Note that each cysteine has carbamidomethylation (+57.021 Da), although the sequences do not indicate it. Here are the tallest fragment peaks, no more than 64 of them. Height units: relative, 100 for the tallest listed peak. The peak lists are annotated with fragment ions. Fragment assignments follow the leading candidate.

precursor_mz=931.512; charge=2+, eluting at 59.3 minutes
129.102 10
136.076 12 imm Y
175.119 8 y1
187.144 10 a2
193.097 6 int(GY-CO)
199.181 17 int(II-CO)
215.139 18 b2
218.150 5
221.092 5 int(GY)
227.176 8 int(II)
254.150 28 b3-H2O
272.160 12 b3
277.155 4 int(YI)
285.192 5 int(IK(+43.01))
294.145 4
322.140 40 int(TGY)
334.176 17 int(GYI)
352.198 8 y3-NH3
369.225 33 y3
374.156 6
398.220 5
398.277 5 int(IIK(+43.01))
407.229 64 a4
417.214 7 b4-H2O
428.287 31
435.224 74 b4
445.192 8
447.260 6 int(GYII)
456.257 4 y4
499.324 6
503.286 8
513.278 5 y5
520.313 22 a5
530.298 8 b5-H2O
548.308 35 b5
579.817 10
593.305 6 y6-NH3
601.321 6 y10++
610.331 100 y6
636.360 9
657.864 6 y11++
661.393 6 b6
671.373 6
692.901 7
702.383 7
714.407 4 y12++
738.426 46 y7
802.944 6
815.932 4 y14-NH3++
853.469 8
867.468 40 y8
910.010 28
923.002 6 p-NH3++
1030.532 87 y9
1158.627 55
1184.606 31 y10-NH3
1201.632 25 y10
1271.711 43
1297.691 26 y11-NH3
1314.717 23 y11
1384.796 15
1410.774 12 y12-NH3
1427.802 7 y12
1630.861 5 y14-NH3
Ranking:
#1 ITGYIIK(+43.01)YEKPGSPPR (confidence 0.99)
Chemical formula: C86H136N22O24
Monoisotopic mass: 1861.0098 Da
Organism: Homo sapiens

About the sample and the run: The sample was prepared from Homo sapiens. The digesting enzyme was trypsin. How were the ions fragmented? By HCD.